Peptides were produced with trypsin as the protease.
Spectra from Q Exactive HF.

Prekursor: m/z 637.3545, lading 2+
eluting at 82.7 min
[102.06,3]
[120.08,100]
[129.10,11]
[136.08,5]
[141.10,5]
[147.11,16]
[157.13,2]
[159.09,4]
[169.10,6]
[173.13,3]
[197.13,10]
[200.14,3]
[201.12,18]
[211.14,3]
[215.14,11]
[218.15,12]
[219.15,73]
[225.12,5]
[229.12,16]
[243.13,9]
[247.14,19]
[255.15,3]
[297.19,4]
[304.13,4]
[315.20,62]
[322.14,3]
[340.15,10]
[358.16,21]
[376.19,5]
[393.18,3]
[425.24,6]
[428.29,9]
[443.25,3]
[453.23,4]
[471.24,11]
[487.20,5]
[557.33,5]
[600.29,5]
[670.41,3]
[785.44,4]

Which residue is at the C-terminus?
Lysine (K).

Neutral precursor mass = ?
A neutral mass of 1272.694 Da follows from (m/z − 1.00728) × 2.

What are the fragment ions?
102.06 = Imm-E, 120.08 = Imm-F, 129.10 = y1-H2O+, 141.10 = PA-CO internal, 147.11 = y1+, 169.10 = PA internal, 200.14 = y2-H2O+, 201.12 = y2-NH3+, 211.14 = IP internal, 215.14 = EL-CO internal, 218.15 = y2+, 219.15 = a2+, 225.12 = EL-H2O internal, 229.12 = VE internal, 243.13 = EL internal, 247.14 = b2+, 297.19 = y3-H2O+, 315.20 = y3+, 340.15 = ELD-H2O internal, 358.16 = ELD internal, 376.19 = b3+, 428.29 = y4+, 471.24 = ELDI internal, 557.33 = y5+, 670.41 = y6+, 785.44 = y7+

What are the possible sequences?
FVELDIEIPAK
Match probability: 99%